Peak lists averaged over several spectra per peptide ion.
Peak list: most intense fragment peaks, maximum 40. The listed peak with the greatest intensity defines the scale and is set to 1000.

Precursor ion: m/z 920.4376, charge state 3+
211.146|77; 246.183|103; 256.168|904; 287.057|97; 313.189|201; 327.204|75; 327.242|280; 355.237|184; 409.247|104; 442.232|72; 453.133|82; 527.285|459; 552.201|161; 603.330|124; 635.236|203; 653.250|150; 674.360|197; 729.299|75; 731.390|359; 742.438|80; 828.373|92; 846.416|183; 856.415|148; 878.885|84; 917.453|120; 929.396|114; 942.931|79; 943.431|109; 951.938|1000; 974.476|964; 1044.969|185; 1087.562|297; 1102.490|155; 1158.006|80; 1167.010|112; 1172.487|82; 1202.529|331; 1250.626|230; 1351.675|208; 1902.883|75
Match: QIAAVAEDGEPC[Nethylmaleimide]VTYIGADGAGHYVK
Confidence in the match: very likely, 90%
Modified residues: N-ethylmaleimide on C12
Share of listed intensity explained: 46%
Backbone bonds with an ion: 11 of 25
Order not shown by the fragments: Q1-A3, A4-V13, G20-A21, G22-H23, V25-K26
Fragment matches: y2 at 246.18; int(IAA) at 256.17; b3 at 313.19; int(IAAV) at 355.24; y3 at 409.25; y5 at 603.33; y7 at 731.39; y8 at 846.42; y9 at 917.45; y10 at 974.48; y11 at 1087.56; y12 at 1250.63; y13 at 1351.68

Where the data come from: The biological source of the sample is Escherichia coli. How were the ions fragmented? By HCD.